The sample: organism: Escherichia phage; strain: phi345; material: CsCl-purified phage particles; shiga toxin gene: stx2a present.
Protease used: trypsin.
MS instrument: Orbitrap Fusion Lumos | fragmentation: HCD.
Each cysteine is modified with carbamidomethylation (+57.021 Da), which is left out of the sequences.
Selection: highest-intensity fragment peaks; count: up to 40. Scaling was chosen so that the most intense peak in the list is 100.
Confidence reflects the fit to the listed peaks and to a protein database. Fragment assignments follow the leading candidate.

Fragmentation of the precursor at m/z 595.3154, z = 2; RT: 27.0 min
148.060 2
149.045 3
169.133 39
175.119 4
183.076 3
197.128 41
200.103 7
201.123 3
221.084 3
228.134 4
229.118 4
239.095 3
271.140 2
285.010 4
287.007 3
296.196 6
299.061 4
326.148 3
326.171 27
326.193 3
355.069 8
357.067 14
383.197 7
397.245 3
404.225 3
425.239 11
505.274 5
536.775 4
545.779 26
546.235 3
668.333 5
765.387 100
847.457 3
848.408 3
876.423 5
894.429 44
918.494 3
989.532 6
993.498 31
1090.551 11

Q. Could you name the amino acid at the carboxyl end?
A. It is arginine (R).

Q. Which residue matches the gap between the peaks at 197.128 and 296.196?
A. Between the peaks lies a gap of 99.068, matching valine (V), for which the residue mass is 99.068.

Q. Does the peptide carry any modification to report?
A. No, none to report.

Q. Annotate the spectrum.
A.
  175.119 y1
  404.225 y3
  505.274 y4
  668.333 y5
  765.387 y6
  383.197 y6++
  894.429 y7
  993.498 y8
  1090.551 y9
  545.779 y9++
  197.128 b2
  296.196 b3
  425.239 b4
  876.423 y7-H2O
  536.775 y9-H2O++
  169.133 a2
  397.245 a4
  201.123 internal VE-CO
  229.118 internal VE
  326.171 internal PVE

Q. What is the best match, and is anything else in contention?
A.
  VPVEPYTTQR	high

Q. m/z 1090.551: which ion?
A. The peak at m/z 1090.551 is assigned to y9, which represents the last 9 residues (PVEPYTTQR), charge 1+.

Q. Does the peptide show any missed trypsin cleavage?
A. None.

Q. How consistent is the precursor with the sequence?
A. Error +2.0 ppm vs. calculated m/z 595.3142.